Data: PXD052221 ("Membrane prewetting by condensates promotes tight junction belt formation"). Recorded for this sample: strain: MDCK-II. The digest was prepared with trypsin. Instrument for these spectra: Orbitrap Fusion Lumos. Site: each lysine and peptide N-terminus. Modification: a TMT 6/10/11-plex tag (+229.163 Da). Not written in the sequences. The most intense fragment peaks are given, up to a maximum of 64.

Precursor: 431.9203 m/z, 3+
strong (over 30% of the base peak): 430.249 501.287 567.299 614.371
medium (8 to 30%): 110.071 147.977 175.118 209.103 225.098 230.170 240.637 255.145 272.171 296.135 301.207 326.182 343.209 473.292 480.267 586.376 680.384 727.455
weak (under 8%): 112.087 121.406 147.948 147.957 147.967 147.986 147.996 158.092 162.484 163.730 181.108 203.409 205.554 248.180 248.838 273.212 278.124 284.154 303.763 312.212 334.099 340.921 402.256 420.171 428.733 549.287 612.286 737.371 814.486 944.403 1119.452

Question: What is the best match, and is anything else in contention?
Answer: AEALLSHAPR 0.99

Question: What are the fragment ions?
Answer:
175.118: y1
272.171: y2
343.209: y3
480.267: y4
240.637: y4++
567.299: y5
284.154: y5++
680.384: y6
301.207: b1
430.249: b2
501.287: b3
614.371: b4
727.455: b5
814.486: b6
158.092: y1-NH3
255.145: y2-NH3
326.182: y3-NH3
549.287: y5-H2O
273.212: a1
402.256: a2
473.292: a3
586.376: a4
181.108: int. HA-CO
209.103: int. HA
225.098: int. SH
278.124: int. SHA-H2O
296.135: int. SHA
110.071: immonium H
112.087: immonium R-NH3
230.170: whole tag

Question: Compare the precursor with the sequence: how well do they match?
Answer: theoretical_mz=431.9207; error=-1.0 ppm.